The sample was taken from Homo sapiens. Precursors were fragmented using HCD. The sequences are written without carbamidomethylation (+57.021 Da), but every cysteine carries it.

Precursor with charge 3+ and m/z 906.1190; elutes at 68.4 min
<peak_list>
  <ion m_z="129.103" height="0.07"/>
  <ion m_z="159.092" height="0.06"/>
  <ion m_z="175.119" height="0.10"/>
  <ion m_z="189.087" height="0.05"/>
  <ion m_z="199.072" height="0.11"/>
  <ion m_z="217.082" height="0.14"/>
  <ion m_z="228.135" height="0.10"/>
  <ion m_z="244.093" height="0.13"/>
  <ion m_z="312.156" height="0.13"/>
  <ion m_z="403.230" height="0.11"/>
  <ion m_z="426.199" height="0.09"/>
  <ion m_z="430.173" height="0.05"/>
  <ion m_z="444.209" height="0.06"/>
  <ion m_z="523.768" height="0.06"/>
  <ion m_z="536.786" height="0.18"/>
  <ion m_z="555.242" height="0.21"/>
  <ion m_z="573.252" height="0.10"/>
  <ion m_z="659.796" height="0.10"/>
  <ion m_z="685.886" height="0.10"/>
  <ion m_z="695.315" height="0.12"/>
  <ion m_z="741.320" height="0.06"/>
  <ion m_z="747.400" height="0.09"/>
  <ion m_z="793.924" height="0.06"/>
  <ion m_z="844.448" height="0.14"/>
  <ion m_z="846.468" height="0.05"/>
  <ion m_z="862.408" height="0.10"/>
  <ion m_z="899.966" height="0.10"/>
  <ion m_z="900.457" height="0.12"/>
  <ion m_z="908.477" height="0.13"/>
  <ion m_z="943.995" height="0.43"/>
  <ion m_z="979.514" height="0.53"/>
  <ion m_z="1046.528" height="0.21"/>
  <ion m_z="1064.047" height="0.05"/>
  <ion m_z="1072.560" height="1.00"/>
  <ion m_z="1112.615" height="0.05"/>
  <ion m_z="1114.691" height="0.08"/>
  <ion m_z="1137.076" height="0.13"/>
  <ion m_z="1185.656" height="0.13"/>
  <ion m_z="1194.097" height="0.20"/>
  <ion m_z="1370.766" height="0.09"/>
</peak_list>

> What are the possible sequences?
1. Q[Deamidated]SINEWAAQTTDGKLPEVTKDVER (secure)

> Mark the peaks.
175.119 = y(1), 403.230 = y(3), 747.400 = y(6), 846.468 = y(7), 1072.560 = y(9), 536.786 = y(9)++, 1185.656 = y(10), 1370.766 = y(12), 685.886 = y(12)++, 793.924 = y(14)++, 844.448 = y(15)++, 908.477 = y(16)++, 943.995 = y(17)++, 979.514 = y(18)++, 1137.076 = y(20)++, 1194.097 = y(21)++, 217.082 = b(2), 444.209 = b(4), 573.252 = b(5), 899.966 = y(16)-NH3++, 1064.047 = y(19)-NH3++, 199.072 = b(2)-H2O, 312.156 = b(3)-H2O, 426.199 = b(4)-H2O, 555.242 = b(5)-H2O, 741.320 = b(6)-H2O, 189.087 = a(2), 228.135 = int. IN, 244.093 = int. NE, 430.173 = int. NEW, 159.092 = imm(W)

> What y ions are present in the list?
y1, y3, y6, y7, y9, y10, y12, y14, y15, y16, y17, y18, y20 and y21.

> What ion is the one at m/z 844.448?
Identity of m/z 844.448: y(15)++ - the last 15 residues (TTDGKLPEVTKDVER), charge 2+.

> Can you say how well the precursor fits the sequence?
Theoretical m/z = 906.1190, thus error = 0.0 ppm.

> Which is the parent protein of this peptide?
Serpin H1 (SERPINH1, P50454), residues 171 to 194.